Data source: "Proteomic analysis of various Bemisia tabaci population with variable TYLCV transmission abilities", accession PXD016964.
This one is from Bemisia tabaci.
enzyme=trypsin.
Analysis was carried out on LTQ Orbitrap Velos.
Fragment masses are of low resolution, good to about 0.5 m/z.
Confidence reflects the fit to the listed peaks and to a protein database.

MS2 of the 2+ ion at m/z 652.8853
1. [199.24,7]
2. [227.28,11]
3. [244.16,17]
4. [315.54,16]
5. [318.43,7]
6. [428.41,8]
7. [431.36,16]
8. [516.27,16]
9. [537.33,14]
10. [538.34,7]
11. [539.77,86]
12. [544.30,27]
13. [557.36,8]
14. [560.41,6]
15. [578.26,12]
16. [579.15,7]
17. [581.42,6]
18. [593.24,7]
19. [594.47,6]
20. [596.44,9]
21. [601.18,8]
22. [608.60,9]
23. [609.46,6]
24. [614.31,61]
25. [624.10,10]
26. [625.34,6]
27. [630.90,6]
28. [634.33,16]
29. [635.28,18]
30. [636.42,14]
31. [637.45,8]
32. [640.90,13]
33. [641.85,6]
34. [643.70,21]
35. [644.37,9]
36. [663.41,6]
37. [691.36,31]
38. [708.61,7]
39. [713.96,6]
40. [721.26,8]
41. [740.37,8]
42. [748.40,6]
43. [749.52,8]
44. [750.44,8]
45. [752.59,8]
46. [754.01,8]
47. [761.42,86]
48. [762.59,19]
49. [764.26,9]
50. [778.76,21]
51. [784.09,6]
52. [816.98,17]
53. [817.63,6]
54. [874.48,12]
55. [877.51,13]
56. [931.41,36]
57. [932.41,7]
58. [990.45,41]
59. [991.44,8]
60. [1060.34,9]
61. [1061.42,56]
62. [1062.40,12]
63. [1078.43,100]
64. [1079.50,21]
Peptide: IIFGLFGEIAPK
ID confidence: 99%
Mods: none | Monoisotopic mass: 1303.7540 Da | Intensity explained: 68% | Cleavages seen: 9 of 11 | Observed mass: 1303.756 Da
Assigned peaks: 244.16 [y2] | 428.41 [y4] | 557.36 [y5] | 614.31 [y6] | 761.42 [y7] | 874.48 [y8] | 931.41 [y9] | 1078.43 [y10] | 539.77 [y10++] | 227.28 [b2] | 431.36 [b4] | 544.30 [b5] | 691.36 [b6] | 748.40 [b7] | 877.51 [b8] | 990.45 [b9] | 1061.42 [b10] | 199.24 [a2] | 516.27 [a5] | 663.41 [a6] | 596.44 [y11++ or y6-H2O] | 643.70 [p-H2O++] | 762.59 [y7 isotope] | 932.41 [y9 isotope] | 991.44 [b9 isotope] | 1062.40 [b10 isotope] | 1079.50 [y10 isotope]